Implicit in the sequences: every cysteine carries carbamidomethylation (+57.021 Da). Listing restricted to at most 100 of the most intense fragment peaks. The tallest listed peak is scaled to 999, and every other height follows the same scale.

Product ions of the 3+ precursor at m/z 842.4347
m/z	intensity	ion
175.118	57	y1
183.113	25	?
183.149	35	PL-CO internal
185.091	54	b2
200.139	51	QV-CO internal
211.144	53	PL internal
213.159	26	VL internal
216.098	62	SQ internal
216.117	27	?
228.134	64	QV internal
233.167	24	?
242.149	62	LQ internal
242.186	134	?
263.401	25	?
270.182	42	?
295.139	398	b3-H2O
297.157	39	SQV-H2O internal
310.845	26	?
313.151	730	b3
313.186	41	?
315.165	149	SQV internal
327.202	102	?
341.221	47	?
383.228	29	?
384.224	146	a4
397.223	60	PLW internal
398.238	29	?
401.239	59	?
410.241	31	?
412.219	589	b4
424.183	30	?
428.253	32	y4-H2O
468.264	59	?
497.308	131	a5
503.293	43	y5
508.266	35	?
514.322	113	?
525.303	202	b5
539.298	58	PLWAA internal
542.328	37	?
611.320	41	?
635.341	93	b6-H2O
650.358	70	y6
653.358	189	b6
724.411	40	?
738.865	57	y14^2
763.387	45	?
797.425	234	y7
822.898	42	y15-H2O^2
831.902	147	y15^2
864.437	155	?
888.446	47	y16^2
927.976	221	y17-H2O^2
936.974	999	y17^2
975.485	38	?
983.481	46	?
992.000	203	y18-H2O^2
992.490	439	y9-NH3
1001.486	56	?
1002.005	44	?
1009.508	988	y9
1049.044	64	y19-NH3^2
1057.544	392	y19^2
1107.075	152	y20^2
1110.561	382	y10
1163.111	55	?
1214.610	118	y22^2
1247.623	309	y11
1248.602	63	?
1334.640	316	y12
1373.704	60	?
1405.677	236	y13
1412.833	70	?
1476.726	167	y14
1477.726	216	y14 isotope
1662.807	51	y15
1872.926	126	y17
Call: PSQVLQPLWAASHTPDFFGSALR - 99%
Chemical formula: C117H173N31O32 | Error: -1.6 ppm | Explained intensity: 85% | Bonds covered: 18 of 22 | From protein: Integrin alpha-5 (ITGA5, P08648) | Location: 439-461 | Organism: Homo sapiens | Residues the ladder does not order: P15-D16, G19-L22

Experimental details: Sample organism: Homo sapiens. The sample: run type: fraction series; strain: Hep3B; material: cells; health: hepatocellular carcinoma; method: Q Exactive, data-dependent LC-MS/MS; fraction: fraction 20. Peptides were fragmented with HCD.